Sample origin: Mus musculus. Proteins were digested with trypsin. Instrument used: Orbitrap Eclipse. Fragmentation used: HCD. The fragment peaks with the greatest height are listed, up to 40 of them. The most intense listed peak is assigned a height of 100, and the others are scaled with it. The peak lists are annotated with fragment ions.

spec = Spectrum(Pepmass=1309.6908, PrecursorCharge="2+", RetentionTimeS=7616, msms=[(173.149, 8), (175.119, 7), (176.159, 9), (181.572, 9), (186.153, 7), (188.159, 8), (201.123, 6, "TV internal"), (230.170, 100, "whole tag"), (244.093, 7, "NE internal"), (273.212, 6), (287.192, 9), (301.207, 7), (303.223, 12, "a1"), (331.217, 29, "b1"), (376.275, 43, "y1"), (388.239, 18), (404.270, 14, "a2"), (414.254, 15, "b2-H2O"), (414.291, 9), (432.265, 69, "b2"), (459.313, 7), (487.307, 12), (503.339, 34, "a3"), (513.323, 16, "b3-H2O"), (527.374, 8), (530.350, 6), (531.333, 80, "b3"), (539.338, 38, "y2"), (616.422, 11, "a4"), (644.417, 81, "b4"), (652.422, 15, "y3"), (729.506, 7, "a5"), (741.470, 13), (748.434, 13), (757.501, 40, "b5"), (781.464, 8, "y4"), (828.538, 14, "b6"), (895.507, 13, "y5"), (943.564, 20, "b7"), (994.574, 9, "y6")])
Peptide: (tmt)-TTVLLADM(ox)NDFGTVNEIYK(tmt) (confidence 99%)
Formula: C111[13C]8H190N24[15N]2O37S
Monoisotopic mass: 2617.3715 Da
Error: -1.7 ppm
Share of listed intensity explained: 81%
Protein's organism: Mus musculus
Precursor neutral mass: 2617.367 Da
Stretches of unproven order: M8-T13